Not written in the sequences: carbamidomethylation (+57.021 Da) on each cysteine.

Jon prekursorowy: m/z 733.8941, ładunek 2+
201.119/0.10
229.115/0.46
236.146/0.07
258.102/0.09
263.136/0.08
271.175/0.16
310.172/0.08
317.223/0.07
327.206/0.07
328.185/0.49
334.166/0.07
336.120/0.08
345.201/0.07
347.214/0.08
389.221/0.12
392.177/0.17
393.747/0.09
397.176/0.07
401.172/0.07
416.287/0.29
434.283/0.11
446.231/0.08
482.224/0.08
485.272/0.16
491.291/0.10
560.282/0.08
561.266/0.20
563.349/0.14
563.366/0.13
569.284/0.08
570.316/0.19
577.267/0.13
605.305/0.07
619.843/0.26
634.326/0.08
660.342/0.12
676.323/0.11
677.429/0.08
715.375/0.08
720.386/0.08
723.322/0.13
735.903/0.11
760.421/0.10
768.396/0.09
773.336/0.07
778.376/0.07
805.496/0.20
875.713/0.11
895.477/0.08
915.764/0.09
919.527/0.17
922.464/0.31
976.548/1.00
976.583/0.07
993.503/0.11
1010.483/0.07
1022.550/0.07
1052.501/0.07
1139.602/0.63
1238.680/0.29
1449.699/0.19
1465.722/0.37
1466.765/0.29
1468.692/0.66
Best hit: IDVYGDQLFVVAK (0.80); alternatively VEVYGDQLFVVAK (0.05)
More than one sequence is compatible with the scan.
Annotation (first sequence): 229.115 is b_2; 310.172 is b_3-H2O; 317.223 is y_3; 328.185 is b_3; 336.120 is YGD internal; 389.221 is QLF internal; 416.287 is y_4; 563.349 is y_5; 570.316 is y_10^2; 619.843 is y_11^2; 773.336 is b_7-H2O; 919.527 is y_8; 976.548 is y_9; 1139.602 is y_10; 1238.680 is y_11

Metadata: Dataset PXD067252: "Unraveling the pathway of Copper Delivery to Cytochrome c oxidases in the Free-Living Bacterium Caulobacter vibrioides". The origin of the sample is Caulobacter vibrioides NA1000. Sample details: strain: NA1000; material: whole cells. The digestion used trypsin. Spectra were acquired on timsTOF Pro.